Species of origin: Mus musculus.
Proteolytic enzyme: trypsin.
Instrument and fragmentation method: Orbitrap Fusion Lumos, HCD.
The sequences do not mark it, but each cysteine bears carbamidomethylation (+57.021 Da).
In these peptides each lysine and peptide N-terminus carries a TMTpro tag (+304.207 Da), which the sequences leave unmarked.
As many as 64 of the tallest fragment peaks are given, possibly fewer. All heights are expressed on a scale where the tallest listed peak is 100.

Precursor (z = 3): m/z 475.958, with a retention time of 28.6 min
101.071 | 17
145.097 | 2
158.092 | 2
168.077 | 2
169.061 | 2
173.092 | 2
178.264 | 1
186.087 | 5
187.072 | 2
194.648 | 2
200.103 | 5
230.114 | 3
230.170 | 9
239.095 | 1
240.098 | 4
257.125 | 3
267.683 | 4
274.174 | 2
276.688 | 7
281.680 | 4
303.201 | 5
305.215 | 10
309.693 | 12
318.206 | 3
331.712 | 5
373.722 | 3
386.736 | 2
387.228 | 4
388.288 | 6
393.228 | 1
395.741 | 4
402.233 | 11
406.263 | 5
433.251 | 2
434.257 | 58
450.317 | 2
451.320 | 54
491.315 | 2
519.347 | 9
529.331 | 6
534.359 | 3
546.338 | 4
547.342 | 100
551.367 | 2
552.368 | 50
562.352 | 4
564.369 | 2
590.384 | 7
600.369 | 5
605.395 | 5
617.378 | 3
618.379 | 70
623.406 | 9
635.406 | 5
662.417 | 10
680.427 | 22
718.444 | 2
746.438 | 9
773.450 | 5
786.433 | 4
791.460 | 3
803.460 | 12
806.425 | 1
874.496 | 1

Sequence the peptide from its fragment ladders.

At charge 3+, a precursor m/z of 475.958 gives a neutral mass of 1424.852 Da.

The y ions, taken from the C-terminus, build up from water plus a proton (19.018):
y1 451.320: +432.302 = K(+304.21)
y2 552.368: +101.048 = T
y3 623.406: +71.038 = A
y4 680.427: +57.021 = G
Final y -> MH+: 745.43 = residues not identified by this step

We read the b series from the N-terminus, starting from a proton (1.007):
b1 434.257: +433.250 = E with the terminal +304.21
b2 547.342: +113.085 = L/I
b3 618.379: +71.037 = A
b4 746.438: +128.059 = Q
b5 803.460: +57.022 = G
b6 874.496: +71.036 = A
Remainder from the last b ion to MH+ minus water: 533.35 = a mass that would fit K(+304.21) + T

Spectrum assigned to ELAQGATK (calc. 1424.848 Da). The mass differences alone cannot distinguish L from I.

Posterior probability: 99%
Identified fragments: imm Q at 101.07 | AT-CO internal at 145.10 | QG-CO internal at 158.09 | AT internal at 173.09 | QG internal at 186.09 | AQ internal at 200.10 | GAT internal at 230.11 | AQG internal at 257.13 | y2-H2O++ at 267.68 | y2++ at 276.69 | y3-H2O++ at 303.20 | cleaved tag at 305.22 | y4-H2O++ at 331.71 | y5-H2O++ at 395.74 | a1 at 406.26 | b1 at 434.26 | y1 at 451.32 | a2 at 519.35 | b2-H2O at 529.33 | y2-H2O at 534.36 | b2 at 547.34 | y2 at 552.37 | a3 at 590.38 | b3-H2O at 600.37 | y3-H2O at 605.40 | b3 at 618.38 | y3 at 623.41 | y4-H2O at 662.42 | y4 at 680.43 | a4 at 718.44 | b4 at 746.44 | b5-NH3 at 786.43 | y5-NH3 at 791.46 | b5 at 803.46 | b6 at 874.50